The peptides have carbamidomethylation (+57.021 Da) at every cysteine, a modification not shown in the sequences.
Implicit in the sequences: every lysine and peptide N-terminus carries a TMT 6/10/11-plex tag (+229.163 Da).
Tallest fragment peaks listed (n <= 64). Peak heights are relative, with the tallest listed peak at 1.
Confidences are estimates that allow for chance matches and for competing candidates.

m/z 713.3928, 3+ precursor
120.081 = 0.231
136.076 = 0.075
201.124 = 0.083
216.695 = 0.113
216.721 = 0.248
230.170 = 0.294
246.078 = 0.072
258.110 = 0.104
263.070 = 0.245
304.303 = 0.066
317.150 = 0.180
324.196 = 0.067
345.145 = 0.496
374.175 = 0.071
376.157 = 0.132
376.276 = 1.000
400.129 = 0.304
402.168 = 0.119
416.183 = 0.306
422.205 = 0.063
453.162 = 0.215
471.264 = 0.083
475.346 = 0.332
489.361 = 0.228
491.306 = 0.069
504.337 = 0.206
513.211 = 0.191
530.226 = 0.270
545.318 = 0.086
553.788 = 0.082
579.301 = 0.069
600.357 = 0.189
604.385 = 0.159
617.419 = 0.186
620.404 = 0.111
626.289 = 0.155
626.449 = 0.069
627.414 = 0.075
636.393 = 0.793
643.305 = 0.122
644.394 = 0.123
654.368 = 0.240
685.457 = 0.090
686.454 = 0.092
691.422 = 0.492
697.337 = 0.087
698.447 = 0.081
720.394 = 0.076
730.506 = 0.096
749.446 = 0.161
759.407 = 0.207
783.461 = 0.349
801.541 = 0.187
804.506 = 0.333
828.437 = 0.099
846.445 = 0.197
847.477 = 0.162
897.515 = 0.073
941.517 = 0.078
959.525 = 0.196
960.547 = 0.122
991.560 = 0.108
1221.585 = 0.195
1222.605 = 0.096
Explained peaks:
376.276 → y1
475.346 → y2
604.385 → y3
691.422 → y4
804.506 → y5
545.318 → b3
644.394 → b4
759.407 → b5
846.445 → b6
959.525 → b7
1221.585 → b9
828.437 → b6-H2O
941.517 → b7-H2O
376.157 → int(LM(+15.99)D)
230.170 → tag ion
What it could be:
1. DLSVDSLM(+15.99)DILSEVK | 99%
Modifications: oxidation on M8 | Calculated mass: 2137.1594 Da | Error: -1.3 ppm | Intensity explained: 33% | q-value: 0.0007 | Protein's organism: Rattus norvegicus | Order not shown by the fragments: D1-S3, M8-D9

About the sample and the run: The sample originates from Rattus norvegicus. Experimental condition: material: adenohypophysis; multiplexed conditions: negative control and GnRH (gonadorelin) treated. The peptides result from digestion with trypsin. Fragment spectra were generated by HCD and measured on Q Exactive HF.